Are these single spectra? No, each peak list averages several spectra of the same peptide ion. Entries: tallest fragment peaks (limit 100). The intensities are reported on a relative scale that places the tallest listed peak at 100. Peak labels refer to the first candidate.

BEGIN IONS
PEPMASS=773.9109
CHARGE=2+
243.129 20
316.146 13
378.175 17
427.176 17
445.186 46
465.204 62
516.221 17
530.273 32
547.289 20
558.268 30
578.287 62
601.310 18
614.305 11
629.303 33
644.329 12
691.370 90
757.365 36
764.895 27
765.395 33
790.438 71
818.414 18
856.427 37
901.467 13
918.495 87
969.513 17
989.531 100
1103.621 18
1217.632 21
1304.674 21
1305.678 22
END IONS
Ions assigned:
y9	989.531
y6	691.370
y8	918.495
y7	790.438
y5	578.287
y4	465.204
b4	445.186
b8	856.427
b7	757.365
b6	629.303
precursor-H2O++ iso1	765.395
a5	530.273
b5	558.268
precursor-H2O++	764.895
y12 iso1	1305.678
y12	1304.674
y11	1217.632
b2	243.129
a6	601.310
y3	378.175
b9	969.513
b4-H2O	427.176
internal SDL	316.146
y8-NH3	901.467
y12-NH3++	644.329
Proposed sequence: LESDLAQVLLSAC[Carbamidomethyl]K, probability 99%
Modified residues: carbamidomethylation on C13
Bond coverage: 10 of 13
Order not fixed by the main ion series: L1-E2, A12-K14

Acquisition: organism=Zea mays. Ion dissociation was performed by CID.